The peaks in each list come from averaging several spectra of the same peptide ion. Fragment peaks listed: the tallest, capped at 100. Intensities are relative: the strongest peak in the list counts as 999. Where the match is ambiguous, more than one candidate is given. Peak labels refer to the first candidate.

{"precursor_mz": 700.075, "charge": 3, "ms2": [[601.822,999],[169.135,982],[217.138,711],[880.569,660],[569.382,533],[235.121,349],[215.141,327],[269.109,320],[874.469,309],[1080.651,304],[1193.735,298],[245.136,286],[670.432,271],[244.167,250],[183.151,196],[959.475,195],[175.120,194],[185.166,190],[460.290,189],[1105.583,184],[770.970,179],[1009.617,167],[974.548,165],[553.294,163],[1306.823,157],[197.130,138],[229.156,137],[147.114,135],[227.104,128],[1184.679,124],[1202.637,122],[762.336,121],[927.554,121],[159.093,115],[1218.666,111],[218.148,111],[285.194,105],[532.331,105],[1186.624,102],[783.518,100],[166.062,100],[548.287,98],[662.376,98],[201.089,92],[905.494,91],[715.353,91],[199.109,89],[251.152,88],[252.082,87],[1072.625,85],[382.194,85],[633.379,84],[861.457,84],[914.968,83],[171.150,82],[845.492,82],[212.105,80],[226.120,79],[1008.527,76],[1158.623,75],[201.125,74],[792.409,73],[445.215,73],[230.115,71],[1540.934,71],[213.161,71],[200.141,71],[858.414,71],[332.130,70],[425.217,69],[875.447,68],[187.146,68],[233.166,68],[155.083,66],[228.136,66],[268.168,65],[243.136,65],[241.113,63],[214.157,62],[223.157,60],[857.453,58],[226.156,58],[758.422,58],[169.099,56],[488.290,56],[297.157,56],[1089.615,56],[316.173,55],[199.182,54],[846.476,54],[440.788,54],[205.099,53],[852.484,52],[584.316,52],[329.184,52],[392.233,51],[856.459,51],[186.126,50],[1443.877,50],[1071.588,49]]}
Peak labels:
  175.120 y1
  217.138 a2
  245.136 b2
  285.194 y5++
  316.173 b3
  332.130 internal MAE
  440.788 y8++
  445.215 b4
  532.331 internal PHLLA
  569.382 y5
  662.376 y18+++
  670.432 y6
  770.970 y14++
  783.518 y7
  792.409 b7
  880.569 y8
  905.494 b8
  927.554 y17++
  1009.617 y9
  1080.651 y10
  1089.615 b10
  1193.735 y11
  1218.666 b11
  1306.823 y12
  1443.877 y13
  1540.934 y14
Potential peptides:
1. LMAEIPHLLAEPLTPALIR, 99%
Mods: none
Chemical formula: C97H164N24O25S
Theoretical neutral mass: 2097.2020 Da
Intensity explained: 34%
Residues the ladder does not order: P15-I18

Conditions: This sample is of Escherichia coli origin. Fragmentation used: HCD.